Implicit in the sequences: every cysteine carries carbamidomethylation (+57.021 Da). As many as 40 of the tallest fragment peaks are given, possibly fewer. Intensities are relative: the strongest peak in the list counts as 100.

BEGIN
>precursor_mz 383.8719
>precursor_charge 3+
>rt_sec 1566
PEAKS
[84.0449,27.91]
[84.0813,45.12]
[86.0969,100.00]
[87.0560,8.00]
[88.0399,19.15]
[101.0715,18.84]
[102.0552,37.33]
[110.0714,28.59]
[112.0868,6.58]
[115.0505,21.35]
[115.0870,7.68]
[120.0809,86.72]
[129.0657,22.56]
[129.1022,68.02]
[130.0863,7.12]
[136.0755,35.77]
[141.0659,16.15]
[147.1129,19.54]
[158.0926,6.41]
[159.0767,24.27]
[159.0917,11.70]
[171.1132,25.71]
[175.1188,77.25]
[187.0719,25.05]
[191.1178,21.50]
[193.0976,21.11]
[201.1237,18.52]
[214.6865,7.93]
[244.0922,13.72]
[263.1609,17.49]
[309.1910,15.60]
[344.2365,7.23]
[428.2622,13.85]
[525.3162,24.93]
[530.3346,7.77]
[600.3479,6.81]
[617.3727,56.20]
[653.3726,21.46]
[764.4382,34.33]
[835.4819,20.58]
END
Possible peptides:
- AGGEAFSNLKR: 0.99
PTMs: none; Elemental formula: C49H80N16O16; Theoretical neutral mass: 1148.5938 Da; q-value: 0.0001; Organism: Dreissena polymorpha; Residues the ladder does not order: A1-G2, G3-E4, N8-K10
Ion assignments: y1 +R = 175.1188; y4 +NLK = 530.3346; y5 +S = 617.3727; y5++ = 309.1910; y6 +F = 764.4382; y7 +A = 835.4819; b2 +AG = 129.0657; y5-NH3 = 600.3479; a2 = 101.0715; a3 = 158.0926; int. GG = 115.0505; int. GE-CO = 159.0767; int. GE = 187.0719; int. GGE = 244.0922; imm E-H2O = 84.0449; imm K-NH3 = 84.0813; imm L/I = 86.0969; imm N = 87.0560; imm E = 102.0552; imm R-NH3 = 112.0868; imm F = 120.0809

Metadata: Material from Dreissena polymorpha was analysed. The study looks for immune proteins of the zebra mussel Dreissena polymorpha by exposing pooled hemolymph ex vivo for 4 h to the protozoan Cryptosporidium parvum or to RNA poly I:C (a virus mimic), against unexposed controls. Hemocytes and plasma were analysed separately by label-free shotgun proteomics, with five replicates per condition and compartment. For digestion, trypsin was used. The mass spectrometer was Q Exactive HF.